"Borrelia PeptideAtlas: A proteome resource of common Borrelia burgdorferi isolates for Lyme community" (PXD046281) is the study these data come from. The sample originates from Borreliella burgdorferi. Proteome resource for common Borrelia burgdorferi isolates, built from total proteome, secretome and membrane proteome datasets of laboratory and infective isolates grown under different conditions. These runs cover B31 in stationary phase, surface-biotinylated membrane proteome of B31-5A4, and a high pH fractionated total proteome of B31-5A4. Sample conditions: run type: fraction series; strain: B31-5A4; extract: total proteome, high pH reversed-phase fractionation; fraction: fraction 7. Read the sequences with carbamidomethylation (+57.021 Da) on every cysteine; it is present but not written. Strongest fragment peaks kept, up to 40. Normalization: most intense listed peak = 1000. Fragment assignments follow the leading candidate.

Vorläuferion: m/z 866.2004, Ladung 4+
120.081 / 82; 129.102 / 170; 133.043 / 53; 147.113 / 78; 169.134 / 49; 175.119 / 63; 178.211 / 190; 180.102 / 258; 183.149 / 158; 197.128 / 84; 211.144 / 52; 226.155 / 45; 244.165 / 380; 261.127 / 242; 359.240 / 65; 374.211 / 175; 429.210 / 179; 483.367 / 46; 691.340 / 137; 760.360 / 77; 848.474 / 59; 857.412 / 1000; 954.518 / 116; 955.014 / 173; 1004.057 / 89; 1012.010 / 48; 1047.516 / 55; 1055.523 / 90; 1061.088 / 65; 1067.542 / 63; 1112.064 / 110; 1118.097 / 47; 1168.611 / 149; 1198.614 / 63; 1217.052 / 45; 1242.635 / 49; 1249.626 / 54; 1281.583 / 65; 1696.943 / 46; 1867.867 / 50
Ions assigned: no assignments
Match: unknown
Measured neutral mass: 3460.772 Da